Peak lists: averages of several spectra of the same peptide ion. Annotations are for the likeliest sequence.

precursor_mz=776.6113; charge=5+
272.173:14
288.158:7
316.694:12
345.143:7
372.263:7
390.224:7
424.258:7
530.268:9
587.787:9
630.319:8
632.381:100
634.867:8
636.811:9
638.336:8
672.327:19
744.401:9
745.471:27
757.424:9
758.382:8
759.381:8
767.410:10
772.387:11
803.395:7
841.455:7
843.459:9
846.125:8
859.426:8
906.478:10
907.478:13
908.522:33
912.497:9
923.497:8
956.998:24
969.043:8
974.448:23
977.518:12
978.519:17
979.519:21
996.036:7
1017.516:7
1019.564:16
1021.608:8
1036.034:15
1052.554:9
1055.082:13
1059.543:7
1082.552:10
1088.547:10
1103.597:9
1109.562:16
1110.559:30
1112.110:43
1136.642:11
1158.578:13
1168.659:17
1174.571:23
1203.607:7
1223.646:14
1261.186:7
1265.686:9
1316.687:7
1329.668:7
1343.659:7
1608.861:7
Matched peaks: 372.263 y3, 632.381 y5, 316.694 y5^2, 745.471 y6, 908.522 y7, 1021.608 y8, 1136.642 y9, 1265.686 y10, 1608.861 y13, 912.497 y15^2, 969.043 y16^2, 1019.564 y17^2, 1055.082 y18^2, 1112.110 y19^2, 1168.659 y20^2, 1261.186 y22^2, 288.158 b3, 843.459 b8, 1059.543 b10, 530.268 b10^2, 1174.571 b11, 587.787 b11^2, 772.387 b15^2, 1103.597 y19-NH3^2, 345.143 internal-SEQ
Call: SISEQGKLTDDLANAINATLSKTELEDLYLPYKPK
Probability: 0.99
Mods: none
Chemical formula: C172H280N42O59
Calculated monoisotopic mass: 3878.0201 Da
Bonds covered: 19 of 34
Order not shown by the fragments: S1-S3, E4-L8, T9-D10, L12-A13, N14-A15, S21-K22, T23-L25, P31-Y32, K33-K35

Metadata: Sample source (organism): Escherichia coli. Fragmented by HCD.